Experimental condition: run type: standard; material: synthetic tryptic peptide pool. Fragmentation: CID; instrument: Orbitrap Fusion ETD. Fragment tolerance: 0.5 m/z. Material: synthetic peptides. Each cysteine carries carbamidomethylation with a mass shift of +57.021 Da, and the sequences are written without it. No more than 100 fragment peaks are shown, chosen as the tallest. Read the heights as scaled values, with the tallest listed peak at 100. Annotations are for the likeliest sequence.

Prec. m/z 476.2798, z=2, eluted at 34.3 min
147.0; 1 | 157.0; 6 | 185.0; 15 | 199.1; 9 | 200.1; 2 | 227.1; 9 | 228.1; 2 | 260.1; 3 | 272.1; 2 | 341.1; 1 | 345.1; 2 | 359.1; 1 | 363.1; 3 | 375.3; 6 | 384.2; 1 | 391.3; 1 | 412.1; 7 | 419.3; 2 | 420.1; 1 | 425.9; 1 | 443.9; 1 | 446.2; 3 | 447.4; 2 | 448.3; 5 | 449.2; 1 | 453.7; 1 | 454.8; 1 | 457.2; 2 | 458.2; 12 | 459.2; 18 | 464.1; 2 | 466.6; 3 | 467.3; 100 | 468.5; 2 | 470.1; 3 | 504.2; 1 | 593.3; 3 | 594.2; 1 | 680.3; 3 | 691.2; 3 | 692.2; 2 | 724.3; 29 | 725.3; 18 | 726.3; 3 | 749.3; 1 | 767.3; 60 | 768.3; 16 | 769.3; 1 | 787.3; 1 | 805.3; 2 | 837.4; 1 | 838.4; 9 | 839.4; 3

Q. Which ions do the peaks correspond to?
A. {"157.0": "a2", "185.0": "b2", "375.3": "y7-H2O^2", "446.2": "y4", "467.3": "precursor-H2O^2", "680.3": "y6", "767.3": "y7", "768.3": "y7+i", "838.4": "y8", "839.4": "y8+i"}

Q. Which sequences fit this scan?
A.
1. IASSFSLVK	0.99

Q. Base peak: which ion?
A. At m/z 467.3 the ion is precursor-H2O^2, which denotes the whole peptide after loss of water.

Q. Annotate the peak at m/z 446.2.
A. The peak at m/z 446.2 is y4: the last 4 residues (SLVK), charge 1+.

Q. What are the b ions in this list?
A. b2.